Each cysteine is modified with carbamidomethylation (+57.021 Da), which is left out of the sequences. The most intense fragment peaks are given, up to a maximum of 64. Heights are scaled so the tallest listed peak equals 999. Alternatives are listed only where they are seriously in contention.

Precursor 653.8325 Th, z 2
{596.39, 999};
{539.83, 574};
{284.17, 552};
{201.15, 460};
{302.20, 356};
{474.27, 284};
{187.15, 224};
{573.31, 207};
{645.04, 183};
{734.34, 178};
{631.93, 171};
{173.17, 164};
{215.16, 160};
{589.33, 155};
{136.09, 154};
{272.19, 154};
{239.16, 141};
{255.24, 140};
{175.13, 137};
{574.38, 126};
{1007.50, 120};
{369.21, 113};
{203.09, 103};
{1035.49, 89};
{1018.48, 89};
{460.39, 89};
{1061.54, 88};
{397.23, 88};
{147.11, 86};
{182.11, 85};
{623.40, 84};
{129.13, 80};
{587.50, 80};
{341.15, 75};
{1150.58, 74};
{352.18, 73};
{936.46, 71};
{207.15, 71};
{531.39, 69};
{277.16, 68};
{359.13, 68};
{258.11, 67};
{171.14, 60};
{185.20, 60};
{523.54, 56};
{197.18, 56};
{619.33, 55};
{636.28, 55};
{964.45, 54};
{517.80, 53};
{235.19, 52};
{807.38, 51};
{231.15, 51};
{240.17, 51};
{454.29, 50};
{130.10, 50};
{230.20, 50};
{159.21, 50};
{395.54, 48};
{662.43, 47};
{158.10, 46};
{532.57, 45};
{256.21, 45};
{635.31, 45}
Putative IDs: no peptide assigned
Neutral mass: 1305.650 Da

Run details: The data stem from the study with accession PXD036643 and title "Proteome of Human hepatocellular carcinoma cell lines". Sample species: Homo sapiens. Sample details: run type: fraction series; strain: HCCLM3; material: cultured cells; health: hepatocellular carcinoma; medium: DMEM with 10% fetal bovine serum; extract: whole-cell lysate tryptic peptides, high-pH reversed-phase fractionated; fraction: 3. Protease: trypsin. Run on Q Exactive HF, fragmented with HCD. The fragment scans are low resolution (about ±0.5 m/z).